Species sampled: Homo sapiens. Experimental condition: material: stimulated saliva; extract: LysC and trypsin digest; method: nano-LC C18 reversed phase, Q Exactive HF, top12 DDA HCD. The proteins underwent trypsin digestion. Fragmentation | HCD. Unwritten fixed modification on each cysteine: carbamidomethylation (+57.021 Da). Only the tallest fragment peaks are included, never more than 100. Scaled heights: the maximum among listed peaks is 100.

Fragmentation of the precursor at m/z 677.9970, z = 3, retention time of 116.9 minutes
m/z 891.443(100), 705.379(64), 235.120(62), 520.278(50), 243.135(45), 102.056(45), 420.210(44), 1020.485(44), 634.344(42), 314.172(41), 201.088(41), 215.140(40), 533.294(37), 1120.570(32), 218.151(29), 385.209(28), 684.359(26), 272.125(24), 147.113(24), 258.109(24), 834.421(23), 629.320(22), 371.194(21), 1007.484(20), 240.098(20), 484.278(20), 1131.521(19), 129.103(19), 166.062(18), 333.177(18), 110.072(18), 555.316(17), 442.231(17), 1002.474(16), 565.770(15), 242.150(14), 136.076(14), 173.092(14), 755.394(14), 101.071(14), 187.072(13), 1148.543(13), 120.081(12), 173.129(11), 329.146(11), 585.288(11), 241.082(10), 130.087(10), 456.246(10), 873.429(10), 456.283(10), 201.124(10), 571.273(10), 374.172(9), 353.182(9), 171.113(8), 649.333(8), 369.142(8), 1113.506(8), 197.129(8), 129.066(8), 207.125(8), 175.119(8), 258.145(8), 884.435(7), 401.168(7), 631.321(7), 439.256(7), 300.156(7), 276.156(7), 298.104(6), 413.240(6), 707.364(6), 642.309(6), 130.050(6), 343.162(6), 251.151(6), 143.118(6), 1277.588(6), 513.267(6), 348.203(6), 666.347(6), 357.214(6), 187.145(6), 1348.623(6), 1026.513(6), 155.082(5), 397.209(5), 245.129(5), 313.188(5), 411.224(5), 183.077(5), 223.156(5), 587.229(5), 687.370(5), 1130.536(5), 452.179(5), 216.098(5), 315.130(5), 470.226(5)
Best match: LEAAVAEAEQQ(+0.98)GEATLSDAK
Match probability: 98%
Runners-up: -
Calculated mass: 2030.9644 Da; Share of listed intensity explained: 68%; Neutral mass: 2030.969 Da; Stretches of unproven order: L1-E2
Peaks accounted for:
Q immonium: 101.071
E immonium: 102.056
y(1)-18: 129.103
y(1)-17: 130.087
int AV-28: 143.118
y(1): 147.113
int AT-18: 155.082
int AV: 171.113
int AT: 173.092
int EA-18: 183.077
int Q(+0.98)G: 187.072
int EA: 201.088
y(2)-17: 201.124
a(2): 215.140
y(2): 218.151
int EQ-18: 240.098
int AAV: 242.150
b(2): 243.135
int EQ: 258.109
y(5)-18^2+: 258.145
int EAA: 272.125
int VAE: 300.156
int AAVA: 313.188
b(3): 314.172
int QQ(+0.98)G: 315.130
int AEQ: 329.146
y(3): 333.177
a(4): 357.214
int EAAV: 371.194
b(4): 385.209
int AEAE: 401.168
y(4): 420.210
a(5): 456.283
b(5): 484.278
y(5): 533.294
b(6): 555.316
y(11)-18^2+: 565.770
y(6): 634.344
b(7)-18: 666.347
b(7): 684.359
y(7)-18: 687.370
y(7): 705.379
b(8): 755.394
y(8): 834.421
y(9)-18: 873.429
b(9): 884.435
y(9): 891.443
y(10)-18: 1002.474
y(10): 1020.485
y(11)-18: 1130.536
y(11)-17: 1131.521
y(11): 1148.543
y(12): 1277.588
y(13): 1348.623